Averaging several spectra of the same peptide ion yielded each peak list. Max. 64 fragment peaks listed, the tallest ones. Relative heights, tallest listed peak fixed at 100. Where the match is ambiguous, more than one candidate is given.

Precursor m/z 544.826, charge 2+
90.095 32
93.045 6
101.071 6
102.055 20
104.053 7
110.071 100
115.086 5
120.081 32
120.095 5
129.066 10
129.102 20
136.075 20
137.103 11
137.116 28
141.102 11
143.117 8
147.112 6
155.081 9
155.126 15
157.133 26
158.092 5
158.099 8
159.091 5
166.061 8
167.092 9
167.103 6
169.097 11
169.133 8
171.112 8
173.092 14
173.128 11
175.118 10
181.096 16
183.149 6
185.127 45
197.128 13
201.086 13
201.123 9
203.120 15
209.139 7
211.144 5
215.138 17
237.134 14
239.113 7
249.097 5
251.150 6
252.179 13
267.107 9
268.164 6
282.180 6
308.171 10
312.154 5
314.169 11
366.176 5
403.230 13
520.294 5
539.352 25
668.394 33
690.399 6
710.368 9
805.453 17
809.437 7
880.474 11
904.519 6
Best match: ALVHEALVAR[Label:13C(6)15N(4)] (0.99)
Mods: a heavy SILAC label on R10
Chemical formula: C42[13C]6H83N11[15N]4O13
Monoisotopic mass: 1087.6377 Da
Share of listed intensity explained: 35%
Order taken from the database: A1-L2, A6-A9
Marked peaks: imm(E) = 102.055; imm(H) = 110.071; a2 = 157.133; b2 = 185.127; internal EAL = 314.169; internal VHE = 366.176; y7++ = 403.230; y5 = 539.352; y6 = 668.394; y7 = 805.453; b9 = 904.519

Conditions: The sample was prepared from Escherichia coli. The fragments were produced by HCD.